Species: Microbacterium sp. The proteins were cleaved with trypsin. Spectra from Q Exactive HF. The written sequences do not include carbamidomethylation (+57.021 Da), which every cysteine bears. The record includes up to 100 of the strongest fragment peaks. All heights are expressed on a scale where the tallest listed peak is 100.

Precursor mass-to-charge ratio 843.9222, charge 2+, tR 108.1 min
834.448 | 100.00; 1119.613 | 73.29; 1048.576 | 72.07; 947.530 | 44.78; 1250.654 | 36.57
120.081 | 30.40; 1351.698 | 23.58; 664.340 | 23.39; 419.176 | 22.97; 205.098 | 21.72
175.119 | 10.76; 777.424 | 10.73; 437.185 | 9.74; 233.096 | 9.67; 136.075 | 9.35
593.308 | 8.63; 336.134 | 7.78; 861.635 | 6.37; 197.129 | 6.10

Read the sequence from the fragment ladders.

From precursor m/z 843.9222 and charge 2+, the neutral mass comes to 1685.830 Da.

y series (read from the C-terminus; start 19.018, water plus a proton):
y1 175.119: +156.101 = R
y? 593.308: +418.189 = an unread stretch
y? 664.340: +71.032 = A
y? 777.424: +113.084 = L/I
y? 834.448: +57.024 = G
y? 947.530: +113.082 = L/I
y? 1048.576: +101.046 = T
y? 1119.613: +71.037 = A
y? 1250.654: +131.041 = M
y? 1351.698: +101.044 = T
From the end of the y ladder to the whole peptide (MH+): 335.14 = an unread stretch

Reading the b ions from the N-terminus, with a proton (1.007) as the start:
b2 205.098: +204.091 = a gap that could be F + G
b3 336.134: +131.036 = M
b4 437.185: +101.051 = T

Putting the steps together: (204.091 Da)MTMATLGLA(418.189 Da)R. This is not a full sequence. Read L as L or I.

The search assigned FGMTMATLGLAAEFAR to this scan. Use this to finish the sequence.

FG weighs 204.090, for the gap of 204.091.
AEFA weighs 418.185, for the gap of 418.189.
Whole peptide: calculated 1685.827 Da, measured 1685.830.

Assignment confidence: very high, 99%
Fragment annotation:
* 120.081 = imm F
* 175.119 = y1+
* 205.098 = b2+
* 233.096 = int(MT)
* 336.134 = b3+
* 419.176 = b4-H2O+
* 437.185 = b4+
* 593.308 = y5+
* 664.340 = y6+
* 777.424 = y7+
* 834.448 = y8+
* 947.530 = y9+
* 1048.576 = y10+
* 1119.613 = y11+
* 1250.654 = y12+
* 1351.698 = y13+